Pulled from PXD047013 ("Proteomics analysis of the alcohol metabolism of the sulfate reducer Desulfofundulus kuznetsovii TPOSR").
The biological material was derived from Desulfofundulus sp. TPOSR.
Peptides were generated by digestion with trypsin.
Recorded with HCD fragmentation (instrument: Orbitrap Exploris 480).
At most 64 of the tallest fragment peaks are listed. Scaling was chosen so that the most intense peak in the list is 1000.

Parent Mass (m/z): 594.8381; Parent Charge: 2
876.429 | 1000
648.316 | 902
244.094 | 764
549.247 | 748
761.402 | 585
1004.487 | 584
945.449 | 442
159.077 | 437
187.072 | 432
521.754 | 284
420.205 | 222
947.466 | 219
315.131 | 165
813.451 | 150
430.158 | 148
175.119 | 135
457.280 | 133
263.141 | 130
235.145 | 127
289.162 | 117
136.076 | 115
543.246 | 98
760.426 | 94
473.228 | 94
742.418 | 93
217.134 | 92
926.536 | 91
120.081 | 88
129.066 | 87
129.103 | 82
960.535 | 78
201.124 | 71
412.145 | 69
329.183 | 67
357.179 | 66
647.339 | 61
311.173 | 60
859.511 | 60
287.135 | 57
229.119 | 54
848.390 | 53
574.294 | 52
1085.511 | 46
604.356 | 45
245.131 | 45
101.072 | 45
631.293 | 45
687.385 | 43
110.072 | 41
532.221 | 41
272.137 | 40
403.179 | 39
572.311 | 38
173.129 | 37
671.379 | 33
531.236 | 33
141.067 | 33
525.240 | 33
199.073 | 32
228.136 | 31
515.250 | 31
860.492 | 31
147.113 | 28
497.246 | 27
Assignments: y1 = 147.113; y5 = 457.280; y6 = 572.311; y7 = 671.379; y8 = 742.418; y9 = 813.451; y10 = 926.536; b2 = 263.141; y1-H2O = 129.103; y2-NH3 = 201.124; b2-H2O = 245.131; a2 = 235.145; immonium Y = 136.076
Likeliest peptide: VYIAAVDPAAAK
Assignment confidence: 90%
Mods: none; Monoisotopic mass: 1187.6550 Da; Explained intensity: 11%; Backbone bonds with an ion: 7 of 11; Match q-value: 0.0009; From protein: Polyribonucleotide nucleotidyltransferase (pnp, A0A1M6B5I4); Protein positions: 606-617; Measured neutral mass: 1187.662 Da; Order taken from the database: V1-Y2, P8-A11
Looks chimeric with: DAGADLVEMNR (2+, m/z 595.79): y1 = 175.119; b2 = 187.072; b3 = 244.094; y2 = 289.162; b4 = 315.131; y3 = 420.205; b5 = 430.158; b6 = 543.246; y4 = 549.247; y5 = 648.316; y6 = 761.402; y7 = 876.429; y8 = 947.466; y9 = 1004.487